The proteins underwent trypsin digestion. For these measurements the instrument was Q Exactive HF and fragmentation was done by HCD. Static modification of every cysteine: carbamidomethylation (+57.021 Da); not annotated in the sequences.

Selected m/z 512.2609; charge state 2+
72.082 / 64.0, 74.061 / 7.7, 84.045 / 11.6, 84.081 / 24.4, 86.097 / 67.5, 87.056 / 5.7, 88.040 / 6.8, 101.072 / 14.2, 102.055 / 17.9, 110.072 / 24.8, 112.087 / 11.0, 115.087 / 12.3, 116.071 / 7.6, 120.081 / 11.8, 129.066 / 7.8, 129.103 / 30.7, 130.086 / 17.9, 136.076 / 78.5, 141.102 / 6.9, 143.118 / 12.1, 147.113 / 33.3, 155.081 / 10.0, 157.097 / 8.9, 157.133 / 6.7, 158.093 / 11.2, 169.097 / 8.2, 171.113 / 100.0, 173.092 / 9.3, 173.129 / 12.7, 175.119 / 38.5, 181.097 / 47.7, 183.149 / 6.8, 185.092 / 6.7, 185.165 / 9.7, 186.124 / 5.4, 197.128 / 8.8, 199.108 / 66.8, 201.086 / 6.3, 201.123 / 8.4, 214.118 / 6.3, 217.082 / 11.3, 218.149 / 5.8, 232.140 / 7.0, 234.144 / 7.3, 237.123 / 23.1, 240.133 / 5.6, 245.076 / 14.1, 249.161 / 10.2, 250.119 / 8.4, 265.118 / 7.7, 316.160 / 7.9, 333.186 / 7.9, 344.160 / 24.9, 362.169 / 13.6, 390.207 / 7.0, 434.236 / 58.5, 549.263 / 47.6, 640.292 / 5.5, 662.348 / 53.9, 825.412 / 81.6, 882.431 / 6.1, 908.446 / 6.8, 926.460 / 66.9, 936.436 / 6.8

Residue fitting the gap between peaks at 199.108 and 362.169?
The residue matching the gap of 163.061 is tyrosine (Y), residue mass 163.063.

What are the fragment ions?
175.119: y1 +R; 232.140: y2 +G; 333.186: y3 +T; 434.236: y4 +T; 549.263: y5 +D; 662.348: y6 +L; 825.412: y7 +Y; 926.460: y8 +T; 199.108: b2 +PT; 362.169: b3 +Y; 158.093: y1-NH3; 316.160: y3-NH3; 908.446: y8-H2O; 181.097: b2-H2O; 344.160: b3-H2O; 171.113: a2; 217.082: internal DT; 237.123: internal TY-CO; 265.118: internal TY; 74.061: T immonium; 86.097: L/I immonium; 88.040: D immonium; 112.087: R-NH3 immonium; 136.076: Y immonium

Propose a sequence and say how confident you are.
* PTYLDTTGR [very high, 99%]

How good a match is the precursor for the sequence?
Calculation gives m/z 512.2589, hence an error of +3.9 ppm.

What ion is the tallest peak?
It is a2 at m/z 171.113: the first 2 residues (PT), charge 1+, minus CO.